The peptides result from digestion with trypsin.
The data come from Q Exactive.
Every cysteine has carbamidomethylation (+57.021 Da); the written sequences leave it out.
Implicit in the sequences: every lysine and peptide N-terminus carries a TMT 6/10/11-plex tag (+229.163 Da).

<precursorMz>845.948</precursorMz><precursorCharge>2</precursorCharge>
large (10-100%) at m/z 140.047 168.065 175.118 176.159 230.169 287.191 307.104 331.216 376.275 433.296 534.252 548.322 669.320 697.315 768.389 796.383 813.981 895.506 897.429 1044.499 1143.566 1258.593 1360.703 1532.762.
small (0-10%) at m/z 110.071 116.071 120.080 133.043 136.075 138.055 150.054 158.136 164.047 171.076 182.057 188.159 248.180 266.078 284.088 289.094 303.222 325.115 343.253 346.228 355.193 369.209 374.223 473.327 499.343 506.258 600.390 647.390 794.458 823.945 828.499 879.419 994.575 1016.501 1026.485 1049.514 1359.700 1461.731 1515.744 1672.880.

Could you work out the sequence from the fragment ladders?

Neutral mass 1689.881 Da (precursor m/z 845.948, 2+).

y series, C-terminal end first, starting from the mass of water plus a proton (19.018):
y1 376.275: +357.257 = K(+229.16)
y2 433.296: +57.021 = G
y3 548.322: +115.026 = D
y4 647.390: +99.068 = V
y5 794.458: +147.068 = F
y6 895.506: +101.048 = T
y7 994.575: +99.069 = V
Remaining mass between the last y ion and MH+: 696.31 = residues left unassigned

With a proton (1.007) as the starting point, the b ladder from the N-terminus reads:
b1 287.191: +286.184 = G with the terminal +229.16
b2 374.223: +87.032 = S
b3 534.252: +160.029 = C(+57.02)
b4 697.315: +163.063 = Y
b5 796.383: +99.068 = V
b6 897.429: +101.046 = T
b7 1044.499: +147.070 = F
b8 1143.566: +99.067 = V
b9 1258.593: +115.027 = D
From the final b ion to the full peptide (MH+, water subtracted): 414.29 = perhaps G + K(+229.16) (order unknown)

GSCYVTFVDGK matches; calculated mass 1689.880 Da.

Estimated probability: 99%
Annotated peaks: 376.275 y1, 433.296 y2, 548.322 y3, 647.390 y4, 794.458 y5, 895.506 y6, 994.575 y7, 287.191 b1, 374.223 b2, 534.252 b3, 697.315 b4, 796.383 b5, 897.429 b6, 1044.499 b7, 1143.566 b8, 1258.593 b9, 879.419 b6-H2O, 1026.485 b7-H2O, 346.228 a2, 506.258 a3, 669.320 a4, 768.389 a5, 1016.501 a7, 120.080 immonium F, 133.043 immonium C(cam), 136.075 immonium Y, 230.169 cleaved tag